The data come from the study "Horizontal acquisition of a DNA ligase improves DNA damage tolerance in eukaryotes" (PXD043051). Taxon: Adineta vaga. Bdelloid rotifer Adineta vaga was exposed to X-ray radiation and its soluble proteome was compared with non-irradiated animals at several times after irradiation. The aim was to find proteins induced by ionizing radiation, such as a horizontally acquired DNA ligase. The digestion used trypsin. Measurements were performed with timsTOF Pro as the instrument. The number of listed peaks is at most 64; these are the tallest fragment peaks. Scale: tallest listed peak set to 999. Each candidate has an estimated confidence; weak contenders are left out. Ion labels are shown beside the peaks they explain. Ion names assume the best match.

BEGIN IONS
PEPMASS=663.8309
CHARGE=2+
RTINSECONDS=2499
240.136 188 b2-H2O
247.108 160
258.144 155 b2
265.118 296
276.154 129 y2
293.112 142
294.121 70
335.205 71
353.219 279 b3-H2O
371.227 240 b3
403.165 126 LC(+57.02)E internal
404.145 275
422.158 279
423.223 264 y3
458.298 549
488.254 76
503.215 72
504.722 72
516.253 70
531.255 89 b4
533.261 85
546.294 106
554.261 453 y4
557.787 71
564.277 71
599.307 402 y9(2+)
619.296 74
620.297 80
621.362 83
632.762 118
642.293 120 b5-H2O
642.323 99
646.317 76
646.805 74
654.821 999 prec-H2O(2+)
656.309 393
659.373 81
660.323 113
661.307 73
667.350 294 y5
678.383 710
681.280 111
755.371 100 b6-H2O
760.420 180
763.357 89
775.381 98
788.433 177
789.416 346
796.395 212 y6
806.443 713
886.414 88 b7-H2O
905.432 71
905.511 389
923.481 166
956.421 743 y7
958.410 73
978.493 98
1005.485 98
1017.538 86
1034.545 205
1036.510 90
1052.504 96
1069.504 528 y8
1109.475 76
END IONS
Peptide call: EKLC(+57.02)EIMFEK, 0.99
Modifications: carbamidomethylation on C4 | Formula: C58H95N13O18S2 | Monoisotopic mass: 1325.6359 Da | Order not fixed by the main ion series: E9-K10